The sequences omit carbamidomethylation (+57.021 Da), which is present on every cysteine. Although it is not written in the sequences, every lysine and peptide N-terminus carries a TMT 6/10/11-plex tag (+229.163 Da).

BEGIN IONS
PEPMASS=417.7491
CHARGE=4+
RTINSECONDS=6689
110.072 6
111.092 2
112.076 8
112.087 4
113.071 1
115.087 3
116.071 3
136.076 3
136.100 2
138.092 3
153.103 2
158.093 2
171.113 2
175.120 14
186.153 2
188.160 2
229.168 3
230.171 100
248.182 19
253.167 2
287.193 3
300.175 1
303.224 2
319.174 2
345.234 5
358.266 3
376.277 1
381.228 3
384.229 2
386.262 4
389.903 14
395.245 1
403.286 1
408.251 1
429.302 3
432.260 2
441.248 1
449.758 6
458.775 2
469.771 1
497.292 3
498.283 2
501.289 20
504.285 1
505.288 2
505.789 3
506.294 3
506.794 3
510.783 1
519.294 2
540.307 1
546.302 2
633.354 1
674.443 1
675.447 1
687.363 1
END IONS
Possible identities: {"GVDIRHNKDR": 0.99}
Calculated mass: 1666.9633 Da | Precursor mass error: +2.4 ppm | Matched intensity: 64% | Protein match: Large ribosomal subunit protein eL18 (Rpl18, P35980) | Taxon: Mus musculus | Observed mass: 1666.967 Da
Fragment ions:
immonium H	110.072
immonium R-NH3	112.087
y1-NH3	158.093
y1	175.120
tag ion	230.171
b1	287.193
y5^3	300.175
a2	358.266
y4^2	381.228
b2	386.262
y7^3	389.903
y5-NH3^2	441.248
y5^2	449.758
b3	501.289
y6-NH3^2	519.294
y8-NH3^2	633.354

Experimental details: The sample under study is from Mus musculus. The study asks how a stem-loop in the 5' UTR of mouse Hoxa9 mRNA recruits ribosomes through rRNA expansion segment ES9S. RNA-protein complexes were pulled down with 4xS1m-aptamer fusion RNAs (Hoxa9 elements P3 and P4 in C3H/10T1/2 cell lysate; Hoxa9 IRES180 and an unrelated viral IRES in E11.5 embryo lysate) against an aptamer-only control, and quantified by TMT 6plex. Conditions of this sample: strain: C3H/10T1/2; material: cell lysate; extract: 4xS1m aptamer RNA pulldown, RNase A eluate. The peptides come from proteins digested with trypsin. Which instrument and fragmentation? LTQ Orbitrap Elite and HCD.